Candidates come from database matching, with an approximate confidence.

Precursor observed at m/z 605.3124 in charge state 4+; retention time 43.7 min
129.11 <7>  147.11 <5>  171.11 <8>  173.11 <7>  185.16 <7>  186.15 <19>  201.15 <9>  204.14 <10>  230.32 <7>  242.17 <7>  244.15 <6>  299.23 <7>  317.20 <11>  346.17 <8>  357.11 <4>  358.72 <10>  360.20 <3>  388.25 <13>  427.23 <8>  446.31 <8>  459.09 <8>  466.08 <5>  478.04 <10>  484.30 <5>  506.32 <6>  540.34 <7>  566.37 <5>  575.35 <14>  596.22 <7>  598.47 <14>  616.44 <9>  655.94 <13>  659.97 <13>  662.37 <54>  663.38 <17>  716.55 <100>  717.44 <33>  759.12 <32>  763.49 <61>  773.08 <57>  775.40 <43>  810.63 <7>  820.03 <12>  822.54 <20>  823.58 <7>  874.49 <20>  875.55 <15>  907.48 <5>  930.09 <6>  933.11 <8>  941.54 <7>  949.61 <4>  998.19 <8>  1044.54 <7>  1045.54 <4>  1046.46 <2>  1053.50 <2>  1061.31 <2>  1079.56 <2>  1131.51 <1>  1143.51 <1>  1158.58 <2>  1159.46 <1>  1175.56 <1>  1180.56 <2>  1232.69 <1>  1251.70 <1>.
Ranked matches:
#1 LSNADIHGVHSENGLVLSEELGK - 99%
Chemical formula: C103H168N30O37 | Share of listed intensity explained: 55% | Protein match: OTU domain-containing protein 4 (Otud4, B2RRE7) | Location: 299-321 | Species: Mus musculus | Measured neutral mass: 2417.220 Da | Order taken from the database: L1-S2, N3-V9, H10-S11
Peak annotations: 129.11 [y1-H2O]; 147.11 [y1]; 173.11 [a2]; 186.15 [y2-H2O]; 201.15 [b2]; 204.14 [y2]; 299.23 [y3-H2O]; 317.20 [y3]; 388.25 [y7++]; 446.31 [y4]; 459.09 [b13+++]; 478.04 [b14+++]; 484.30 [b5-NH3]; 566.37 [b11++]; 575.35 [y5]; 662.37 [y6]; 663.38 [y6 isotope]; 716.55 [b14++]; 773.08 [b15++]; 775.40 [y7]; 822.54 [b16++]; 874.49 [y8]; 907.48 [b9]; 1131.51 [b11]; 1158.58 [y11]

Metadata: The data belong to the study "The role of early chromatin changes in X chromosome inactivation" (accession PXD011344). Sample origin: Mus musculus. Cleavage enzyme: trypsin. Tandem mass spectra were obtained on Orbitrap Fusion by means of HCD fragmentation. MS2 resolution: low (0.5 m/z tolerance).